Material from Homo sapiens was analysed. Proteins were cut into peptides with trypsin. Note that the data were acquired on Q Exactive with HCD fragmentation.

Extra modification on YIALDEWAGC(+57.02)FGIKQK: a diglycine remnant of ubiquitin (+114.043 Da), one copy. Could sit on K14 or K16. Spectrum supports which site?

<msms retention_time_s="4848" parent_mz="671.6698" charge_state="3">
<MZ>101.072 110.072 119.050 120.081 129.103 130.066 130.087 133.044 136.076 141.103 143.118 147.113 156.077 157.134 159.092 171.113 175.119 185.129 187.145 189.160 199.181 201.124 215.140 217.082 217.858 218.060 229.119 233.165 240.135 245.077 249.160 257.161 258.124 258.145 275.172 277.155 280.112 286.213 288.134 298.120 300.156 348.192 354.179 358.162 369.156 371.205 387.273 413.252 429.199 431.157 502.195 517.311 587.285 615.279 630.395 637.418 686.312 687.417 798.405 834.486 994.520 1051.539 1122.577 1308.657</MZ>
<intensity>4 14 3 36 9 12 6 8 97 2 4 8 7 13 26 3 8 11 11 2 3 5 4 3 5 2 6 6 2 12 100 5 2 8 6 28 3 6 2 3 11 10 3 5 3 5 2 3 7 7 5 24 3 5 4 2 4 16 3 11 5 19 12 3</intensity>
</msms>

K14 carries the modification: YIALDEWAGC(+57.02)FGIK(+114.04)QK. Take y1 at 147.113 and y2 at 275.172: this evidence fits K14 and not K16.

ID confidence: almost certain, 99%
Annotation: 147.113 -> y1; 275.172 -> y2; 517.311 -> y3; 630.395 -> y4; 687.417 -> y5; 834.486 -> y6; 994.520 -> y7; 1051.539 -> y8; 1122.577 -> y9; 1308.657 -> y10; 277.155 -> b2; 348.192 -> b3; 129.103 -> y1-H2O; 130.087 -> y1-NH3; 257.161 -> y2-H2O; 258.145 -> y2-NH3; 249.160 -> a2; 143.118 -> int. GI-CO; 157.134 -> int. IA-CO; 171.113 -> int. GI; 185.129 -> int. IA; 201.124 -> int. LD-CO; 217.082 -> int. DE-CO; 218.060 -> int. GC(+57.02); 229.119 -> int. LD; 245.077 -> int. DE; 258.124 -> int. WA; 300.156 -> int. ALD; 358.162 -> int. LDE; 371.205 -> int. K(+114.04)Q; 413.252 -> int. GIK(+114.04); 429.199 -> int. ALDE; 431.157 -> int. DEW; 502.195 -> int. DEWA; 101.072 -> Q immonium; 120.081 -> F immonium; 133.044 -> C(cam) immonium; 136.076 -> Y immonium; 159.092 -> W immonium